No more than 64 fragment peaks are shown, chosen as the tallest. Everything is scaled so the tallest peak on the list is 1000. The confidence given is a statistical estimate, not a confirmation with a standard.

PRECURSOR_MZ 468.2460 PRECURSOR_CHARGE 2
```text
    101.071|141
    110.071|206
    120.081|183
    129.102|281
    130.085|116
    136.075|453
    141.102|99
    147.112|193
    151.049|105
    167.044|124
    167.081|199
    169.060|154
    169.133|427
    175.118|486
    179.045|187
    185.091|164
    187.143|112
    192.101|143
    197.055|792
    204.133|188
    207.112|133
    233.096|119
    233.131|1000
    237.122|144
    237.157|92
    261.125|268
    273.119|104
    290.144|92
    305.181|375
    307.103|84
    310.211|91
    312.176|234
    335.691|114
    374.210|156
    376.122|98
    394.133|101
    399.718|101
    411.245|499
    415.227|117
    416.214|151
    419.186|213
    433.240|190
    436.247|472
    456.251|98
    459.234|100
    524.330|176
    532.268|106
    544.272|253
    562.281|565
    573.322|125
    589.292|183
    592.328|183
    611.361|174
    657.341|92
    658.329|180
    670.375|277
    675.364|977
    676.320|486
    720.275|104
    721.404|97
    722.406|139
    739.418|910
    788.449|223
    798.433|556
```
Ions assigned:
* 147.11 = y(1) +K
* 204.13 = y(2) +G
* 305.18 = y(3) +T
* 433.24 = y(4) +Q
* 562.28 = y(5) +E
* 675.36 = y(6) +L
* 788.45 = y(7) +L
* 261.13 = b(2) +M(ox)L
* 374.21 = b(3) +L
* 129.10 = y(1)-18
* 130.09 = y(1)-17
* 415.23 = y(4)-18
* 416.21 = y(4)-17
* 544.27 = y(5)-18
* 310.21 = b(3)-64
* 233.13 = a(2)
* 436.25 = prec-64^2
* 101.07 = imm(Q)
Peptide: M(ox)LLEQTGK - 99%
Elemental formula: C39H70N10O14S; Explained intensity: 37%; Taxon: Vibrio cholerae; Observed mass: 934.477 Da; Stretches of unproven order: none

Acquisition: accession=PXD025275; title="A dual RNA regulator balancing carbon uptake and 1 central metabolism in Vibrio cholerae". The sample is from Vibrio cholerae O1 biovar El Tor str. N16961. The sample: material: cell lysate immunoprecipitate; genotype: wild type with empty vector control; treatment: anti-FLAG pull-down; medium: LB; time: mid-log phase. The sample was digested using trypsin. Fragmentation was carried out by HCD, with Q Exactive Plus as the instrument.